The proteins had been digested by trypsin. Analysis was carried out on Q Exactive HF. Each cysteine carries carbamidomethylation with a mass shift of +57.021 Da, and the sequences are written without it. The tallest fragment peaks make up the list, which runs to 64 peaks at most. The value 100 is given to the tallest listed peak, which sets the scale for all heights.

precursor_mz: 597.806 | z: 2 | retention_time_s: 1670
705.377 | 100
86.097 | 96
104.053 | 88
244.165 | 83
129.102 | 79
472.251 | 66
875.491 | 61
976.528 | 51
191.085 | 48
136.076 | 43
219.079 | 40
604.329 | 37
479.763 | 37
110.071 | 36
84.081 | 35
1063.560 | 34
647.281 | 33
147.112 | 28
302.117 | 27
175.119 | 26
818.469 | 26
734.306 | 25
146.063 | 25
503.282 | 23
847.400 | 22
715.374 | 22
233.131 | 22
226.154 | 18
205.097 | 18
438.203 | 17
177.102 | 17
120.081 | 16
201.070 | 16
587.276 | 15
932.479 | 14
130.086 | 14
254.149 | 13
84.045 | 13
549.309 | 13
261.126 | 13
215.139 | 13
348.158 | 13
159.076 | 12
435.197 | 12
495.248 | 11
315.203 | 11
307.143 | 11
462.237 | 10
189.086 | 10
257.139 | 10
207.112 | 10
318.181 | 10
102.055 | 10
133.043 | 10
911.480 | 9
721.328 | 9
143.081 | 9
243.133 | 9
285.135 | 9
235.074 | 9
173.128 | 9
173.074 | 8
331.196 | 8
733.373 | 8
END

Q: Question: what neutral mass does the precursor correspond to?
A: 1193.597 Da; that is (m/z − 1.00728) times 2.

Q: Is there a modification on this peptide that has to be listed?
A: No modifications to list.

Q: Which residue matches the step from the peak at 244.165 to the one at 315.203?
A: The spacing comes out at 71.038. That corresponds to alanine (A), residue mass 71.037.

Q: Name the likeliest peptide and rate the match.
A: MSTGLTTSTAPK - high

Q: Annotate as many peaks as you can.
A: immonium K-NH3 (84.08), immonium L/I (86.10), immonium M (104.05), y1-H2O (129.10), y1-NH3 (130.09), y1 (147.11), int(TG) (159.08), int(ST) (189.09), a2 (191.09), b2-H2O (201.07), int(LT) (215.14), b2 (219.08), y2-H2O (226.15), y2 (244.17), b3-H2O (302.12), y3 (315.20), y10-H2O^2+ (479.76), y5 (503.28), y6 (604.33), y7 (705.38), y10 (976.53), y11 (1063.56)

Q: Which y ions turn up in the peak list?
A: y1, y2, y3, y5, y6, y7, y10 and y11.

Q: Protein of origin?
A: PPM-type phosphatase domain-containing protein (A0A7M7G8C3), residues 1682 to 1693.

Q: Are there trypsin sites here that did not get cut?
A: Missed cleavages: none.

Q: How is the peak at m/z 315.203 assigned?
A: It is y3 at m/z 315.203: the last 3 residues (APK), charge 1+.